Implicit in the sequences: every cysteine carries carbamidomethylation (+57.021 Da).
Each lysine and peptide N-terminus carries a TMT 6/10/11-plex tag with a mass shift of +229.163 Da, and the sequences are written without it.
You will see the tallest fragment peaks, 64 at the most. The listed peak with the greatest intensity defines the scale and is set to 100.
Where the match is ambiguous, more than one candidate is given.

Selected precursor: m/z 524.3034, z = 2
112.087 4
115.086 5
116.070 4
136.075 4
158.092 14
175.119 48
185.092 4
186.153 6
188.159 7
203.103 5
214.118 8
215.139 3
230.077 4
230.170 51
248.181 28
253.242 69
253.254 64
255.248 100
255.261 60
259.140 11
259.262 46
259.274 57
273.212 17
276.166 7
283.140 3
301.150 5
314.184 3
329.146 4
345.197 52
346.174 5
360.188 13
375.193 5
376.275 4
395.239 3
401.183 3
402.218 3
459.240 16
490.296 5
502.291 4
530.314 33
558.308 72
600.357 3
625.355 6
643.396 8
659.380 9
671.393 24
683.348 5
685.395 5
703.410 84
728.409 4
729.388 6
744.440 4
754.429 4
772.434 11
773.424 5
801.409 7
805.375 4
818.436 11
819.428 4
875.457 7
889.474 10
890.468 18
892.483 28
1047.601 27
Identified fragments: y1 at 175.119, y2 at 276.166, y4 at 490.296, y7 at 703.410, b1 at 345.197, b2 at 402.218, b3 at 459.240, b4 at 558.308, b5 at 671.393, b6 at 772.434, y1-NH3 at 158.092, y2-NH3 at 259.140, y3-NH3 at 360.188, y7-H2O at 685.395, b6-H2O at 754.429, a4 at 530.314, a5 at 643.396, a6 at 744.440, precursor at 1047.601, int GGV at 214.118, immonium R-NH3 at 112.087, tag ion at 230.170
Possible sequences:
- N(deam)GGVITTR	very high
Molecular formula: C41[13C]4H79N12[15N]O15 | Error: -0.1 ppm | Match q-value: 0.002 | Protein: Large ribosomal subunit protein uL15m (MGAL_10B033426, A0A8B6GCM0) | Residues: 170-177 | Residues whose order the peaks leave open: none

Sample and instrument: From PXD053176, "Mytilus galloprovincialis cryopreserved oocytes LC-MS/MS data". Source organism: Mytilus galloprovincialis. Recorded for this sample: material: oocytes; multiplexed conditions: seawater control, DMSO 1.5 M, ethylene glycol 1.5 M, each cryoprotectant with flash freezing or monitored slow freezing; fraction: 2. Protein digestion was performed with trypsin. Which instrument? LTQ Orbitrap Elite.